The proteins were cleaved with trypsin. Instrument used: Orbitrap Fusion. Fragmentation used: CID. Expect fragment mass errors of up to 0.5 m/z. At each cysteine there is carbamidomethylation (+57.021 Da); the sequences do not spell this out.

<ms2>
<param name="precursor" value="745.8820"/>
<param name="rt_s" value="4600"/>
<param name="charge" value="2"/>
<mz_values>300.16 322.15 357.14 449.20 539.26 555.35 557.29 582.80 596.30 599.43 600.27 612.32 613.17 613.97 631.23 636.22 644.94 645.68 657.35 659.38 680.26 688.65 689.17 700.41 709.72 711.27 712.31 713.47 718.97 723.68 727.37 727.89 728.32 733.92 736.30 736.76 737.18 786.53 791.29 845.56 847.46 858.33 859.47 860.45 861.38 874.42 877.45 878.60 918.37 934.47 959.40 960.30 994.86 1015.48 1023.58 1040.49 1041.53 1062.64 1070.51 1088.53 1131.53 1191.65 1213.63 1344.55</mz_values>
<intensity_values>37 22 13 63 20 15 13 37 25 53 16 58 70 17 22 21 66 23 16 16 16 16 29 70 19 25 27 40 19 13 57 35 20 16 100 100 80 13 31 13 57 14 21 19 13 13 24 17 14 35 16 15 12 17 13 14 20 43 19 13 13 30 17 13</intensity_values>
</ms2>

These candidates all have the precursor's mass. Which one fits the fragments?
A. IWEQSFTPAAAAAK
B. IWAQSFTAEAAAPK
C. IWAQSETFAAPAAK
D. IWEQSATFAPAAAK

A.

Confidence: confident
Matched peaks: y7 at 599.43; y8 at 700.41; y9 at 847.46; y10 at 934.47; y11 at 1062.64; y12 at 1191.65; y12++ at 596.30; b2 at 300.16; b4 at 557.29; b6 at 791.29; b10 at 1131.53; b13 at 1344.55; b4-H2O at 539.26; b7-H2O at 874.42; precursor-H2O++ at 736.76; y7 13C at 600.27